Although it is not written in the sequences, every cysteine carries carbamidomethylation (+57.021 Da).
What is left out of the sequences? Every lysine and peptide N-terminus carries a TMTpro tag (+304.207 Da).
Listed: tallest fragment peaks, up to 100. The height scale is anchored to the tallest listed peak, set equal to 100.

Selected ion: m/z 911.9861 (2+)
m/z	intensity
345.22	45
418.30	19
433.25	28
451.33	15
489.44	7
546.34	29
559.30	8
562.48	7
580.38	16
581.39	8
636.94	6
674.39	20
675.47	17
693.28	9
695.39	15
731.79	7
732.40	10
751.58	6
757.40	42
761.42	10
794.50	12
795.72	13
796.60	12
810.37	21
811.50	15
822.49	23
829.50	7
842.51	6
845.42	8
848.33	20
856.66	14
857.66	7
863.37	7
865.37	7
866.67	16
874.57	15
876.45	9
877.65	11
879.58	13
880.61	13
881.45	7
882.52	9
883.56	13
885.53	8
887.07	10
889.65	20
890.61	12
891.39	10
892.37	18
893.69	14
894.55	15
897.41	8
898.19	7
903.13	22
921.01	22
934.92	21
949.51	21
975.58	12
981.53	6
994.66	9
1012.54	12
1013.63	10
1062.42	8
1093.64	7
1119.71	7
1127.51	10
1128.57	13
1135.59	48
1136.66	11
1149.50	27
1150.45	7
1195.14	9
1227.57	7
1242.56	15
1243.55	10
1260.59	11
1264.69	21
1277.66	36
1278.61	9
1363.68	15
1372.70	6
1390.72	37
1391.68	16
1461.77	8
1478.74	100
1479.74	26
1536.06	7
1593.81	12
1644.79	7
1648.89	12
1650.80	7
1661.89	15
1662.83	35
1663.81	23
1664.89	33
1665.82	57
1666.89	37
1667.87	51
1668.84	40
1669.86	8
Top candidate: QIQSLTCEVDGLR
Estimated confidence: almost certain, 99%
Alternative assignments: -
Molecular formula: C70[13C]7H132N20[15N]2O26S | Calculated monoisotopic mass: 1821.9579 Da | Error: -0.2 ppm | Intensity explained: 38% | Organism: Homo sapiens | Order not fixed by the main ion series: G11-L12
Peak assignments:
345.22: y3 +GLR
559.30: y5 +VD
848.33: y7 +CE
949.51: y8 +T
1062.42: y9 +L
1149.50: y10 +S
1277.66: y11 +Q
1390.72: y12 +I
433.25: b1 +Q
546.34: b2 +I
674.39: b3 +Q
761.42: b4 +S
874.57: b5 +L
975.58: b6 +T
1135.59: b7 +C
1264.69: b8 +E
1363.68: b9 +V
1478.74: b10 +D
1648.89: b12 +GL
1260.59: y11-NH3
1372.70: y12-H2O
1461.77: b10-NH3
903.13: p-H2O 2+
1136.66: b7 isotope
1150.45: y10 isotope
1278.61: y11 isotope
1391.68: y12 isotope
1479.74: b10 isotope

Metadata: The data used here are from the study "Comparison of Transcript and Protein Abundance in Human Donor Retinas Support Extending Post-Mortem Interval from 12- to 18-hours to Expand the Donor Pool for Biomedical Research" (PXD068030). This sample is of Homo sapiens origin. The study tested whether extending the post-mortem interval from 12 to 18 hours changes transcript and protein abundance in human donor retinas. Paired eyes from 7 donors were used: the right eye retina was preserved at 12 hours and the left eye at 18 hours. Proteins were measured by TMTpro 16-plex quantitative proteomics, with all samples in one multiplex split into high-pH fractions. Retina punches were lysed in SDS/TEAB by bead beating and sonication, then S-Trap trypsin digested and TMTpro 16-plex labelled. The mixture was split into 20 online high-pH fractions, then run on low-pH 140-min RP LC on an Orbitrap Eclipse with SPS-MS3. Conditions of this sample: material: retina (macular punch inferior to fovea); mixed in multiplex: post-mortem interval 12 h and 18 h, 7 donors; fraction: high pH fraction 21% acetonitrile. Digested with trypsin. Acquisition: CID on Orbitrap Eclipse. Fragment tolerance: 0.5 m/z.